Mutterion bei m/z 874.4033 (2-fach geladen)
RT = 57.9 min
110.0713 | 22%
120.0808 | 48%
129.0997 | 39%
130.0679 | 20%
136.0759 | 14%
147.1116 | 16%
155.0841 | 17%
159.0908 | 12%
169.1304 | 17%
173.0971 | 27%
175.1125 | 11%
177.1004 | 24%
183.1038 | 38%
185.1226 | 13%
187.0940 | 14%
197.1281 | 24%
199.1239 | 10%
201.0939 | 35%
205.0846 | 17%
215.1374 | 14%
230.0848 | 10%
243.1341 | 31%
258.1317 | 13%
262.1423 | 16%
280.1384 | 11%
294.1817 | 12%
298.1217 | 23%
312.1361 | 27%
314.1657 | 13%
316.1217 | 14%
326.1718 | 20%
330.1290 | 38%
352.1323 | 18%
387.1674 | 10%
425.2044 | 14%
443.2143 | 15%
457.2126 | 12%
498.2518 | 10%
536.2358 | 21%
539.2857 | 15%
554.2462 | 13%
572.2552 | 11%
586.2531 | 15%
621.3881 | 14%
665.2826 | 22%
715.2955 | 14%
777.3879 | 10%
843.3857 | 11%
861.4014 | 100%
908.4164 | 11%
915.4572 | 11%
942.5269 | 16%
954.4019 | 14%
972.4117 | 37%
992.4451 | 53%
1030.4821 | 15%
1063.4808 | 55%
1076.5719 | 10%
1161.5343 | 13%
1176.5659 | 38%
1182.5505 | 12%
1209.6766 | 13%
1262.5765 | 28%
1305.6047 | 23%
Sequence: EAELELAMPVEMEEK
Confidence in the match: 90%
PTMs: none; Elemental formula: C74H122N16O28S2; Calculated mass: 1746.8056 Da; Neutral mass: 1746.792 Da; Order not shown by the fragments: E1-E3, P9-V10, M12-E14
Assignments:
110.0713 | 22% [unknown]
120.0808 | 48% [unknown]
129.0997 | 39% [unknown]
130.0679 | 20% [unknown]
136.0759 | 14% [unknown]
147.1116 | 16% [y(1)]
155.0841 | 17% [unknown]
159.0908 | 12% [unknown]
169.1304 | 17% [unknown]
173.0971 | 27% [unknown]
175.1125 | 11% [unknown]
177.1004 | 24% [unknown]
183.1038 | 38% [unknown]
185.1226 | 13% [unknown]
187.0940 | 14% [unknown]
197.1281 | 24% [unknown]
199.1239 | 10% [unknown]
201.0939 | 35% [unknown]
205.0846 | 17% [unknown]
215.1374 | 14% [unknown]
230.0848 | 10% [unknown]
243.1341 | 31% [unknown]
258.1317 | 13% [unknown]
262.1423 | 16% [unknown]
280.1384 | 11% [unknown]
294.1817 | 12% [unknown]
298.1217 | 23% [unknown]
312.1361 | 27% [unknown]
314.1657 | 13% [unknown]
316.1217 | 14% [unknown]
326.1718 | 20% [internal PVE]
330.1290 | 38% [b(3)]
352.1323 | 18% [unknown]
387.1674 | 10% [unknown]
425.2044 | 14% [b(4)-H2O]
443.2143 | 15% [b(4)]
457.2126 | 12% [internal MPVE]
498.2518 | 10% [unknown]
536.2358 | 21% [y(4)]
539.2857 | 15% [unknown]
554.2462 | 13% [b(5)-H2O]
572.2552 | 11% [b(5)]
586.2531 | 15% [internal PVEME]
621.3881 | 14% [unknown]
665.2826 | 22% [y(5)]
715.2955 | 14% [internal PVEMEE]
777.3879 | 10% [unknown]
843.3857 | 11% [y(7)-H2O]
861.4014 | 100% [y(7)]
908.4164 | 11% [unknown]
915.4572 | 11% [unknown]
942.5269 | 16% [unknown]
954.4019 | 14% [unknown]
972.4117 | 37% [unknown]
992.4451 | 53% [y(8)]
1030.4821 | 15% [unknown]
1063.4808 | 55% [y(9)]
1076.5719 | 10% [unknown]
1161.5343 | 13% [unknown]
1176.5659 | 38% [y(10)]
1182.5505 | 12% [unknown]
1209.6766 | 13% [unknown]
1262.5765 | 28% [unknown]
1305.6047 | 23% [y(11)]
Apparently also in the isolation window: EADAVTMDGGYVYTAGK, 2+, precursor 874.40. Ions: 539.2857 (y(5)); 915.4572 (y(9)); 1030.4821 (y(10)); 1262.5765 (y(12))

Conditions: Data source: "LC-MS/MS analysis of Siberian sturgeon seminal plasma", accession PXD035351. Taxonomy: Acipenser baerii. The sample: material: seminal plasma; treatment: LH-RH injection. Proteins were digested with trypsin. Which instrument? Orbitrap Exploris 480.